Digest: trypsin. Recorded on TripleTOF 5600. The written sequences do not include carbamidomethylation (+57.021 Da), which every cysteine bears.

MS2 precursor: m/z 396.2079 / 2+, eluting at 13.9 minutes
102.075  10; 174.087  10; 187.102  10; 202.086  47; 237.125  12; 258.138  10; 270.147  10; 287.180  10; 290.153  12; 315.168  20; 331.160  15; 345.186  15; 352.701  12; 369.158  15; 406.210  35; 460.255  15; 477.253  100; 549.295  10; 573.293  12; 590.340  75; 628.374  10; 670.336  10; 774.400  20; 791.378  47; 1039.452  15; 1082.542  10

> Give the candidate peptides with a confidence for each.
SNIAMQK
Match confidence: 0.85

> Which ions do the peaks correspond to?
406.21 [y3]; 477.25 [y4]; 590.34 [y5]; 352.70 [y6++]; 202.09 [b2]; 315.17 [b3]; 174.09 [a2]

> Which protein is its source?
Glycine N-acyltransferase (Glyat, Q91XE0), residues 268 to 274.

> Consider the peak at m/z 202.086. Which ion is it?
At m/z 202.086 the ion is b2, which denotes the first 2 residues (SN), charge 1+.